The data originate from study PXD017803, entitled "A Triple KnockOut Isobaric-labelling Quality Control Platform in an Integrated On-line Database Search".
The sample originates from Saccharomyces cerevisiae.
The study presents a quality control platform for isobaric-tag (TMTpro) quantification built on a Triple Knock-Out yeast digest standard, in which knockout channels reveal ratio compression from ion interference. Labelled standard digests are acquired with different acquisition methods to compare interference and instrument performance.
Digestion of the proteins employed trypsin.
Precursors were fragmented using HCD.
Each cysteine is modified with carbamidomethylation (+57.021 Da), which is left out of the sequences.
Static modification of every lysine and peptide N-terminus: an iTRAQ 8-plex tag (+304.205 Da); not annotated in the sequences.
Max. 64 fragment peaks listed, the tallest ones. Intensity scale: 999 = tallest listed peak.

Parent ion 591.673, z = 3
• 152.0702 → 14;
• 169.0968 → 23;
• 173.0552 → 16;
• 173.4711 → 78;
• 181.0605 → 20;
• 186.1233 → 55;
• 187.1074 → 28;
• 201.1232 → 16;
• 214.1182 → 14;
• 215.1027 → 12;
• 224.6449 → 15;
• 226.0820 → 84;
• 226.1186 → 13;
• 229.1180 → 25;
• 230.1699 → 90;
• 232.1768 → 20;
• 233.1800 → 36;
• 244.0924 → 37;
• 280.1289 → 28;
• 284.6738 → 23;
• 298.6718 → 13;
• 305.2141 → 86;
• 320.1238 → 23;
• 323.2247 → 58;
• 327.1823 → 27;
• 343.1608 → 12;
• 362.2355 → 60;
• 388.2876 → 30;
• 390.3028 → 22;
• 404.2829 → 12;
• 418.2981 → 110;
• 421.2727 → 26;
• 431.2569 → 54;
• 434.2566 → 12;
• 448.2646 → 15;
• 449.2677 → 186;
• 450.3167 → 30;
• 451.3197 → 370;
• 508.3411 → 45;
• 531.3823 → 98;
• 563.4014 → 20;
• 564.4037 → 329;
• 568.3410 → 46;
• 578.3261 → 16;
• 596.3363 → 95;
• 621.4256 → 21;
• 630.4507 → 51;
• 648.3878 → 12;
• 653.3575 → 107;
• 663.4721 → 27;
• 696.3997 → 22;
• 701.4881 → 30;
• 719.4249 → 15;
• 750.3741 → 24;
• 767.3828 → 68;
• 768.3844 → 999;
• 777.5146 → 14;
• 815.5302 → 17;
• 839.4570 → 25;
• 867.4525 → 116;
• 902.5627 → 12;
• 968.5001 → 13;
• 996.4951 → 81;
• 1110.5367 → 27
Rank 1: GSFGDVENVLK [almost certain, 99%]
Mods: only the fixed ones
Formula: C65[13C]14H129N19[15N]2O24
Calculated mass: 1771.9930 Da
Explained intensity: 73%
Source protein: Mitochondrial-processing peptidase subunit alpha (MAS2, P11914)
Protein positions: 451-461
Species: Saccharomyces cerevisiae
Observed mass: 1771.997 Da
Order taken from the database: none
Fragment assignments: 451.3197 (y1), 564.4037 (y2), 663.4721 (y3), 777.5146 (y4), 362.2355 (b1), 449.2677 (b2), 596.3363 (b3), 653.3575 (b4), 768.3844 (b5), 867.4525 (b6), 996.4951 (b7), 1110.5367 (b8), 431.2569 (b2-H2O), 578.3261 (b3-H2O), 750.3741 (b5-H2O), 421.2727 (a2), 568.3410 (a3), 839.4570 (a6), 968.5001 (a7), 173.0552 (internal-GD), 186.1233 (internal-NV-CO), 187.1074 (internal-DV-CO), 201.1232 (internal-VE-CO), 214.1182 (internal-NV), 215.1027 (internal-DV), 226.0820 (internal-EN-H2O), 229.1180 (internal-VE), 244.0924 (internal-EN), 320.1238 (internal-FGD), 343.1608 (internal-VEN), 305.2141 (cleaved tag)